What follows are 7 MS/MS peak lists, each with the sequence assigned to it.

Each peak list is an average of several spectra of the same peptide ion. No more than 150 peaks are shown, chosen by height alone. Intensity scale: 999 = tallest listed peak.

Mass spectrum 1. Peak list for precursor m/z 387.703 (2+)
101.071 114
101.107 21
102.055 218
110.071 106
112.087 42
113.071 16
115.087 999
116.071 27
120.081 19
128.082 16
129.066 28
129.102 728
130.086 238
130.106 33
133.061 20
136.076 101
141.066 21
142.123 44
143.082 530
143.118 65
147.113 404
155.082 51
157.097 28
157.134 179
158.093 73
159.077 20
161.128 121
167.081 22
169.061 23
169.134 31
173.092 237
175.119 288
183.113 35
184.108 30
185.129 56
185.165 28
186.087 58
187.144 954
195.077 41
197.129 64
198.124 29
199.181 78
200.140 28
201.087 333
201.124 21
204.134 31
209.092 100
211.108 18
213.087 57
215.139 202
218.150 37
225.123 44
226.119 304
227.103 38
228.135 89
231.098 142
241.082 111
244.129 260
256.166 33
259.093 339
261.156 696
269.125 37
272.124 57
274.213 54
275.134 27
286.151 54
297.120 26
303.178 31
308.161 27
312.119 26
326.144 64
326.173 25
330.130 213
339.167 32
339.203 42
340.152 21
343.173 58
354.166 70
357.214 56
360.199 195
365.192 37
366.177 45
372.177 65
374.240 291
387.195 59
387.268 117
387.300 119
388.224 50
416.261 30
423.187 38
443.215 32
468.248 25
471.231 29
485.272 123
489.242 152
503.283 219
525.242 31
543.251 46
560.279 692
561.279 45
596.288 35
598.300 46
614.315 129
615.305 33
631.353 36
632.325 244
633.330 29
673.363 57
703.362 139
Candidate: AAEELNK
Reliability: 99%
Modified residues: none | Chemical formula: C32H55N9O13 | Calculated monoisotopic mass: 773.3919 Da | Backbone bonds with an ion: 6 of 6
Matched peaks:
imm(K) 101.107
imm(E) 102.055
a2 115.087
y1-H2O 129.102
y1-NH3 130.086
y1-H2O isotope 130.106
b2 143.082
y1 147.113
a3 244.129
y2 261.156
b3 272.124
int AEE-H2O 312.119
int AEE 330.130
int EEL-H2O 354.166
y3-NH3 357.214
int EEL 372.177
y3 374.240
int AEEL 443.215
y4-H2O 485.272
y4 503.283
y5-H2O 614.315
y5-NH3 615.305
y5 632.325
y5 isotope 633.330
y6 703.362

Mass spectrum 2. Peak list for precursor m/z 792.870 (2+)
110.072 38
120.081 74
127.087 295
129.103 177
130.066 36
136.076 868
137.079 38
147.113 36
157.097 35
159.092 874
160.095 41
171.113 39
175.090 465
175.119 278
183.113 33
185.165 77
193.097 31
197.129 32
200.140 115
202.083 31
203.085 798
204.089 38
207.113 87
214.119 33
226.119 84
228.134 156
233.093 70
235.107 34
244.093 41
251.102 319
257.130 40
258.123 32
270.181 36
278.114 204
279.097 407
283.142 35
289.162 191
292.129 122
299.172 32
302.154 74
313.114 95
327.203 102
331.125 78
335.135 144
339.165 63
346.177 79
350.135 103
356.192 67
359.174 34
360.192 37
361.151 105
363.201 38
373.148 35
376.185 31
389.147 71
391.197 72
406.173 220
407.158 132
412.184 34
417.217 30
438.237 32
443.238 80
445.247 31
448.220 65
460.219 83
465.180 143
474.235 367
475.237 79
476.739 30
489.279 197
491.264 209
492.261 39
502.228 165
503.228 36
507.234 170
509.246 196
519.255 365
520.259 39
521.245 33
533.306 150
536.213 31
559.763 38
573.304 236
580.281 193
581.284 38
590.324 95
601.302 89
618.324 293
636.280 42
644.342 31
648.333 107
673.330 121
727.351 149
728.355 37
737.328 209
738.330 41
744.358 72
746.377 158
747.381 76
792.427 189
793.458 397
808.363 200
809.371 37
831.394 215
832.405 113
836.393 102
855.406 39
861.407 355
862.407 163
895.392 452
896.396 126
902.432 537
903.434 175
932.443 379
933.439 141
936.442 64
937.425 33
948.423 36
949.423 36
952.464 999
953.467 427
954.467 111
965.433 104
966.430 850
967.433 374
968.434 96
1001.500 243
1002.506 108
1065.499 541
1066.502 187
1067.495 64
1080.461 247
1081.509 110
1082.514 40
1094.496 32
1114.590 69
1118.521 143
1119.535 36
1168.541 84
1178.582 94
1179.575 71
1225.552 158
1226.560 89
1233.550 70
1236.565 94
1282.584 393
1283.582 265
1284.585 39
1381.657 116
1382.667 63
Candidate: AGYN(+0.98)LVASATEGQM(+15.99)R
Reliability: 99%
Modified residues: deamidation on N4 and oxidation on M14 | Chemical formula: C65H105N19O25S | Calculated monoisotopic mass: 1583.7250 Da | Backbone bonds with an ion: 10 of 14
Matched peaks:
imm(Y) 136.076
imm(Y) isotope 137.079
y1 175.119
b3 292.129
b4-H2O 389.147
b4 407.158
y4-CH4SO 443.238
b5-H2O 502.228
b5-H2O isotope 503.228
y4 507.234
b6-H2O 601.302
y5 636.280
y6-CH4SO 673.330
y6 737.328
y6 isotope 738.330
y7-CH4SO 744.358
y7 808.363
y7 isotope 809.371
b9-NH3 831.394
b9-NH3 isotope 832.405
y8 895.392
y8 isotope 896.396
y9-CH4SO 902.432
y9-CH4SO isotope 903.434
b10-NH3 932.443
b10-NH3 isotope 933.439
y9-H2O 948.423
y9-H2O isotope 949.423
y9 966.430
y9 isotope 967.433
y9 2nd isotope 968.434
y10-CH4SO 1001.500
y10-CH4SO isotope 1002.506
y10 1065.499
y10 isotope 1066.502
y10 2nd isotope 1067.495
y11-CH4SO 1114.590
y11 1178.582
y11 isotope 1179.575

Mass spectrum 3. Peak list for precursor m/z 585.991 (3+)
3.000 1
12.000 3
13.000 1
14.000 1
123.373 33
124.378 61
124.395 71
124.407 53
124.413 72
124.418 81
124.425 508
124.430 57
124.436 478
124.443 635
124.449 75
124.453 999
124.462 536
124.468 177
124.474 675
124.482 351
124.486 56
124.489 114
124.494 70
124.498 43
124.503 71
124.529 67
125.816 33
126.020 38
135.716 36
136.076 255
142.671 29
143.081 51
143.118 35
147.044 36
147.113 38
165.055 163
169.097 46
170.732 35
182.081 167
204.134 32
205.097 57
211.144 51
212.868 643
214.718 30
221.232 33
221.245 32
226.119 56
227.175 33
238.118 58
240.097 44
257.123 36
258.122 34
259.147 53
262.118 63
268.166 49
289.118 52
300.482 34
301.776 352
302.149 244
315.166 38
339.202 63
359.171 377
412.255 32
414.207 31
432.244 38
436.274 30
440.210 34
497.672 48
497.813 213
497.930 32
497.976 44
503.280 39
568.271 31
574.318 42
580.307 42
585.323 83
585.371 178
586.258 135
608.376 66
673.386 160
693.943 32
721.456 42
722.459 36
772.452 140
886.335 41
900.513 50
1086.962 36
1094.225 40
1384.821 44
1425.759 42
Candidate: AKGLTDAAQQVVAAVEGK
Reliability: 90%
Modified residues: none | Chemical formula: C75H130N22O26 | Calculated monoisotopic mass: 1754.9527 Da | Backbone bonds with an ion: 8 of 17
Matched peaks:
y1 147.113
y2 204.134
y3-H2O 315.166
y4 432.244
y5 503.280
y6 574.318
y7 673.386
y8 772.452
y9 900.513

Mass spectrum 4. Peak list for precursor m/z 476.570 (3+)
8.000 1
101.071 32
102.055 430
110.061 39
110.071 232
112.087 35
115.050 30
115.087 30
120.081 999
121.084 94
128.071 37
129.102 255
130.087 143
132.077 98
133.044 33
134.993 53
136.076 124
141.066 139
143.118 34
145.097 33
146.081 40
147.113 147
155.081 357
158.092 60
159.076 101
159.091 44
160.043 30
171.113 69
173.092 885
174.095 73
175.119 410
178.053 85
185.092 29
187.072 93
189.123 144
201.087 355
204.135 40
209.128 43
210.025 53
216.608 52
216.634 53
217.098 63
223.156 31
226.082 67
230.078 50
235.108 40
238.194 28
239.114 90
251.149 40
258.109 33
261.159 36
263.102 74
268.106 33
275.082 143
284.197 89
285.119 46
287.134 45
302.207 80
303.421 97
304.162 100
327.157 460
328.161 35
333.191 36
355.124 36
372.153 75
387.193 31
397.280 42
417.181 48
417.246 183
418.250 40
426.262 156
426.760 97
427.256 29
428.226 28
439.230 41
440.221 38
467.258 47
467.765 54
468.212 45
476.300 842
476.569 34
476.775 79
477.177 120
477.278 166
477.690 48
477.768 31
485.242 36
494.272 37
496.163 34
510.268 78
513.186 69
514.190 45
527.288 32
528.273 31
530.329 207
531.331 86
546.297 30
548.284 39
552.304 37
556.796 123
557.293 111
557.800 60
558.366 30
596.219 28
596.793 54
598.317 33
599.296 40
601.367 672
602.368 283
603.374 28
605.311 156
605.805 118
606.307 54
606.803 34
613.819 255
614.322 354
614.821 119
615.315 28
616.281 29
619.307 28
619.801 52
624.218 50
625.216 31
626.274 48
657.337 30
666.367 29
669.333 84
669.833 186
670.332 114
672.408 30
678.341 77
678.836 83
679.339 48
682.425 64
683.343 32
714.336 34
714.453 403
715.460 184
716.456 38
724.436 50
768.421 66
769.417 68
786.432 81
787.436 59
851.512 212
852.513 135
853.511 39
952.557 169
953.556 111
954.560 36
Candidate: AEN(+0.98)C(+57.02)THIALIER
Reliability: 99%
Modified residues: deamidation on N3 and carbamidomethylation on C4 | Chemical formula: C59H98N18O21S | Calculated monoisotopic mass: 1426.6875 Da | Backbone bonds with an ion: 11 of 11
Matched peaks:
imm(E) 102.055
imm(H) 110.071
imm(R-NH3) 112.087
imm(C(cam)) 133.044
y1-NH3 158.092
a2 173.092
a2 isotope 174.095
y1 175.119
b2 201.087
y3++ 209.128
int HI-CO 223.156
int TH 239.114
int HI 251.149
y2-NH3 287.134
y2 304.162
y3 417.246
y3 isotope 418.250
y7++ 426.262
y7++ isotope 426.760
int ALIE 427.256
parent+++ 476.569
y4 530.329
y4 isotope 531.331
y9-NH3++ 548.284
y9++ 556.796
y9++ isotope 557.293
y9++ 2nd isotope 557.800
y5 601.367
y5 isotope 602.368
y5 2nd isotope 603.374
y10-H2O++ 605.311
y10-NH3++ 605.805
y10-NH3++ isotope 606.307
y10-NH3++ 2nd isotope 606.803
y10++ 614.322
y10++ isotope 614.821
y10++ 2nd isotope 615.315
y11-H2O++ 669.833
y11-H2O++ isotope 670.332
y11++ 678.836
y11++ isotope 679.339
y6 714.453
y6 isotope 715.460
y6 2nd isotope 716.456
y7 851.512
y7 isotope 852.513
y7 2nd isotope 853.511
y8 952.557
y8 isotope 953.556
y8 2nd isotope 954.560

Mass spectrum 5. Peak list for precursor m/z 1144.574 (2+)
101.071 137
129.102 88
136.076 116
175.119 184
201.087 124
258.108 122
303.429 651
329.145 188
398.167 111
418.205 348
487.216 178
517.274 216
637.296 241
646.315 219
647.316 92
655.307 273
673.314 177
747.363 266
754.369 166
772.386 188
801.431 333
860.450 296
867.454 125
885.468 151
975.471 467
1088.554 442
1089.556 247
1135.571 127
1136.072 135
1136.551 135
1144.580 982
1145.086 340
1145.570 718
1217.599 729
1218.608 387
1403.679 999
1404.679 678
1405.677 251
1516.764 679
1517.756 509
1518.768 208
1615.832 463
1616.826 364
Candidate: AEQSASVVLWEIDLTEVGGER
Reliability: 99%
Modified residues: none | Chemical formula: C99H158N26O36 | Calculated monoisotopic mass: 2287.1332 Da | Backbone bonds with an ion: 15 of 20
Matched peaks:
imm(Q) 101.071
y1 175.119
b2 201.087
int EQ 258.108
b3 329.145
b4-H2O 398.167
y4 418.205
b5 487.216
y5 517.274
y6 646.315
y6 isotope 647.316
b7-H2O 655.307
b7 673.314
y7 747.363
b8-H2O 754.369
b8 772.386
y8 860.450
b9-H2O 867.454
b9 885.468
y9 975.471
y10 1088.554
y10 isotope 1089.556
parent-H2O++ 1135.571
parent-H2O++ isotope 1136.072
parent++ 1144.580
parent++ isotope 1145.086
parent++ 2nd isotope 1145.570
y11 1217.599
y11 isotope 1218.608
y12 1403.679
y12 isotope 1404.679
y12 2nd isotope 1405.677
y13 1516.764
y13 isotope 1517.756
y13 2nd isotope 1518.768
y14 1615.832
y14 isotope 1616.826

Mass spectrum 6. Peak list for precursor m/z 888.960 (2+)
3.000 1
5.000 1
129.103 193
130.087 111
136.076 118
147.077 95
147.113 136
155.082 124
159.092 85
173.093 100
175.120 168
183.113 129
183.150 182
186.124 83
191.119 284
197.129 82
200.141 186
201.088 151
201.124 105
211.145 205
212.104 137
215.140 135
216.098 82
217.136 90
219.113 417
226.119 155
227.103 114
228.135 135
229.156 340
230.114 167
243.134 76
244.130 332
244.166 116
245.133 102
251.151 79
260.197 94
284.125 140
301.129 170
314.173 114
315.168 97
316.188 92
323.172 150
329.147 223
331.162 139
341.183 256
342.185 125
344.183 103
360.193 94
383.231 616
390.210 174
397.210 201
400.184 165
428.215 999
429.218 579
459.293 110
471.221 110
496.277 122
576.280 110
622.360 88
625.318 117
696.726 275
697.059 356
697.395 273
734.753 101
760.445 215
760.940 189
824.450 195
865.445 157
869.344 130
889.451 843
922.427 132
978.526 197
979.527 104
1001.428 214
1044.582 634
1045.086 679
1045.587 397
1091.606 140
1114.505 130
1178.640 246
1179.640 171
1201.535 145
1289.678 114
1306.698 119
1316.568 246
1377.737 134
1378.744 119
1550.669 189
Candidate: AEQAAQSLLDQYAQLK
Reliability: 99%
Modified residues: none | Chemical formula: C77H125N21O27 | Calculated monoisotopic mass: 1775.9054 Da | Backbone bonds with an ion: 12 of 15
Matched peaks:
y1-H2O 129.103
y1-NH3 130.087
imm(Y) 136.076
y1 147.113
a2 173.093
b2 201.088
y2 260.197
b3 329.147
b4 400.184
y4 459.293
b5 471.221
y5 622.360
y7 865.445
y8 978.526
y8 isotope 979.527
y9 1091.606
y10 1178.640
y10 isotope 1179.640
y11-NH3 1289.678
y11 1306.698
y12 1377.737
y12 isotope 1378.744

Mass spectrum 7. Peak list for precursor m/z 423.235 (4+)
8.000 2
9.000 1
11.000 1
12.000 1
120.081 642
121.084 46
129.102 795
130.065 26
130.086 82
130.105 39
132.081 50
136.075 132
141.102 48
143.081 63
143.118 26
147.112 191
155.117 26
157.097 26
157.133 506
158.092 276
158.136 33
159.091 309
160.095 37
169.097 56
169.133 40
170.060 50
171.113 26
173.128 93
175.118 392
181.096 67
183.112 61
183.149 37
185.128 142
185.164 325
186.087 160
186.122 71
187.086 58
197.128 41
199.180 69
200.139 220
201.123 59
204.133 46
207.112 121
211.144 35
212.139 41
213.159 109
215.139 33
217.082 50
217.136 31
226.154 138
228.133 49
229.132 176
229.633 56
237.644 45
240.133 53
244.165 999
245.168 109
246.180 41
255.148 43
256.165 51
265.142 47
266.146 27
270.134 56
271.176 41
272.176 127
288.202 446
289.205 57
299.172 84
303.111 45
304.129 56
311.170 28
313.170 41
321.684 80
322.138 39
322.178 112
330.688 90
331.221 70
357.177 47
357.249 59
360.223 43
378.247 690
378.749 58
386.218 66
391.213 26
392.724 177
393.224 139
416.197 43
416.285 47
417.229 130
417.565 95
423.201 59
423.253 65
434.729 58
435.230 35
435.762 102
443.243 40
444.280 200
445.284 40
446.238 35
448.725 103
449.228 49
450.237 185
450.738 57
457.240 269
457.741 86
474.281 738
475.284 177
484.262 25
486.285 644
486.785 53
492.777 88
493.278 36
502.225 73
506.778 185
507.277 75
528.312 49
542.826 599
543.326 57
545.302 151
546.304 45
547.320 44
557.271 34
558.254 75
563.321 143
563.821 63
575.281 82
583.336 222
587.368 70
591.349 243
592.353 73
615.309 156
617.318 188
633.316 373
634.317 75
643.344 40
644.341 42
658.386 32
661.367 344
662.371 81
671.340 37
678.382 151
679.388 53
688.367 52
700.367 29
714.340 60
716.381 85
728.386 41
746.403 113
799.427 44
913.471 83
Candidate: AKEAKN(+0.98)GVNVSFSIPK
Reliability: 95%
Modified residues: deamidation on N6 | Chemical formula: C75H124N20O24 | Calculated monoisotopic mass: 1688.9097 Da | Backbone bonds with an ion: 12 of 15
Matched peaks:
imm(F) 120.081
imm(F) isotope 121.084
y1-H2O 129.102
y1-NH3 130.086
y1-H2O isotope 130.105
y1 147.112
b2-NH3 183.112
b2 200.139
y2-H2O 226.154
y2 244.165
y2 isotope 245.168
int SFS-H2O 304.129
b3-H2O 311.170
b6-H2O++ 313.170
int SFS 322.138
y6-H2O++ 330.688
y3 357.249
b8-H2O++ 391.213
y4 444.280
y4 isotope 445.284
b9-NH3++ 448.725
b9-NH3++ isotope 449.228
b9++ 457.240
b9++ isotope 457.741
b10++ 506.778
b10++ isotope 507.277
b5 528.312
y5 591.349
y5 isotope 592.353
b12-NH3++ 615.309
b6 643.344
y6 678.382
y6 isotope 679.388
b7 700.367
b8 799.427
b9 913.471

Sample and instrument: The sample material stems from Escherichia coli. Fragmentation = HCD.